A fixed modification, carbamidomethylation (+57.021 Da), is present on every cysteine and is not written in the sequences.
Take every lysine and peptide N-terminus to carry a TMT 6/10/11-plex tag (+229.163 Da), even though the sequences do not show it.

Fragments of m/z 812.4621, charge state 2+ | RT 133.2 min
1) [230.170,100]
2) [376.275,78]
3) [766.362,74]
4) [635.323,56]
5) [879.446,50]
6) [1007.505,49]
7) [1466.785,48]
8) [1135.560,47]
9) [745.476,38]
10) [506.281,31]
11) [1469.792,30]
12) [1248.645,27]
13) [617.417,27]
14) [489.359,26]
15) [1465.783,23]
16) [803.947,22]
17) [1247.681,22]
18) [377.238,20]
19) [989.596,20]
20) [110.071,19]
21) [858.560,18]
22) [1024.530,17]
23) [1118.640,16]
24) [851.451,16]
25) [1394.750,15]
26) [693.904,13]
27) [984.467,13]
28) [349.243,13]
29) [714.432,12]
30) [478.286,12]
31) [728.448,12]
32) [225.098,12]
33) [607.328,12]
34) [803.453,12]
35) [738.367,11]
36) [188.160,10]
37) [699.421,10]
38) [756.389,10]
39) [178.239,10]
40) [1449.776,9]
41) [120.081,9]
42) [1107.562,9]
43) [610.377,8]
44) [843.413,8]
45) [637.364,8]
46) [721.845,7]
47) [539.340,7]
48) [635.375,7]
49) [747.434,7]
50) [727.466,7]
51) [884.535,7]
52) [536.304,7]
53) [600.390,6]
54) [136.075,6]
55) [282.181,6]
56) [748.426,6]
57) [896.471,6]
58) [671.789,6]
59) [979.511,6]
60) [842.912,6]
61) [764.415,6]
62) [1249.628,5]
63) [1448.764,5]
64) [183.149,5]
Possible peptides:
- FEEMIQQIK: 0.99
Modified residues: only the fixed ones
Molecular formula: C68[13C]8H124N14[15N]2O20S
Theoretical neutral mass: 1622.9108 Da
Share of listed intensity explained: 69%
Cleavages seen: 8 of 8
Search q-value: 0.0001
Residues the ladder does not order: none
Peak identities: whole tag at 230.170, y1+ at 376.275, b4+ at 766.362, b3+ at 635.323, b5+ at 879.446, b6+ at 1007.505, b7+ at 1135.560, y4+ at 745.476, b2+ at 506.281, b8+ at 1248.645, y3+ at 617.417, y2+ at 489.359, p-NH3++ at 803.947, y8+ at 1247.681, b1+ at 377.238, y6+ at 989.596, y5+ at 858.560, y7+ at 1118.640, a5+ at 851.451, a1+ at 349.243, a2+ at 478.286, y4-NH3+ at 728.448, a3+ at 607.328, p-H2O++ at 803.453, a4+ at 738.367, F immonium at 120.081, a7+ at 1107.562, y4-H2O+ at 727.466, y3-NH3+ at 600.390, a6+ at 979.511

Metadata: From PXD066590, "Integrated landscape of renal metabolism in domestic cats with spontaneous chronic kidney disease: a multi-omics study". Source organism: Felis catus. Sample details: material: kidney medulla. enzyme=trypsin. Acquisition was done on Orbitrap Fusion Lumos.